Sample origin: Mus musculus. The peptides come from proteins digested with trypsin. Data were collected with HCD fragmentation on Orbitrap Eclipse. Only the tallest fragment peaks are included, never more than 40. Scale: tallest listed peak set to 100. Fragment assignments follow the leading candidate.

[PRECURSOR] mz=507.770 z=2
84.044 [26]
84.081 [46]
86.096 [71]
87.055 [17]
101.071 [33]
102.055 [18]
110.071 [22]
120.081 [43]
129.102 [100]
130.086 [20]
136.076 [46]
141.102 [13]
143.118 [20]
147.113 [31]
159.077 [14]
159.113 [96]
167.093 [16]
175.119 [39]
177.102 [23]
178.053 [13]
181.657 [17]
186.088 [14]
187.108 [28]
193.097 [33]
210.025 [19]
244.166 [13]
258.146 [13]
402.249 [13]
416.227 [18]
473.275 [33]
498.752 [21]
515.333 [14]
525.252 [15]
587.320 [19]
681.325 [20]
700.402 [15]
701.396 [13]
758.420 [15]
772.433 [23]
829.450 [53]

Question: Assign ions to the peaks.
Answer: 175.119 (y1 +R) | 402.249 (y4 +AVG) | 515.333 (y5 +L) | 701.396 (y6 +E(cam)) | 758.420 (y7 +G) | 829.450 (y8 +A) | 186.088 (b2 +GQ) | 84.044 (imm. Q-NH3) | 86.096 (imm. L/I) | 101.071 (imm. Q)

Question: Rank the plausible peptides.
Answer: GQAGE(cam)LAVGR (probable, 90%)

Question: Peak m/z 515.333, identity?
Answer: The signal at m/z 515.333 is annotated y5: the last 5 residues (LAVGR), charge 1+.

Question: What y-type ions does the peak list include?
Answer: y1, y4, y5, y6, y7 and y8.

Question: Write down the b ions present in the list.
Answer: b2.

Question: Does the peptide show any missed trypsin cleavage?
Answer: None were missed.